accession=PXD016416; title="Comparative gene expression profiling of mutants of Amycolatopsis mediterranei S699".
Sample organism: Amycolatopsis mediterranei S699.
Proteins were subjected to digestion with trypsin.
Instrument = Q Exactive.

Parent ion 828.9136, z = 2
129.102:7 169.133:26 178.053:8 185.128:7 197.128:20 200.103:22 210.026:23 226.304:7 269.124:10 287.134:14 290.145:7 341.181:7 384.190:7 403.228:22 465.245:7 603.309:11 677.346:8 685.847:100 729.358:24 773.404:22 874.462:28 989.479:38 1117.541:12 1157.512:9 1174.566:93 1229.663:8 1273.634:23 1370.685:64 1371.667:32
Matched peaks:
y2 +RD 290.15
y3 +I 403.23
y5 +AE 603.31
y7 +GL 773.40
y8 +T 874.46
y9 +D 989.48
y10 +Q 1117.54
y11 +G 1174.57
y12 +V 1273.63
y13 +P 1370.69
y13^2 685.85
y14^2 +S 729.36
b3 +AGA 200.10
b4 +S 287.13
b5 +P 384.19
b4-18 269.12
b6-18 465.25
int. PV-28 169.13
int. LA 185.13
int. PV 197.13
int. SPVG 341.18
Assignment: AGASPVGQDTGLAEIRD
Estimated confidence: very high, 99%
Other possibilities: none close
PTMs: none | Formula: C68H113N21O27 | Calculated mass: 1655.8115 Da | Intensity explained: 85% | Backbone bonds with an ion: 11 of 16 | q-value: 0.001 | Protein: Phosphomannomutase/phosphoglucomutase (manB, A0A9R0P5H0) | Residues: 114-130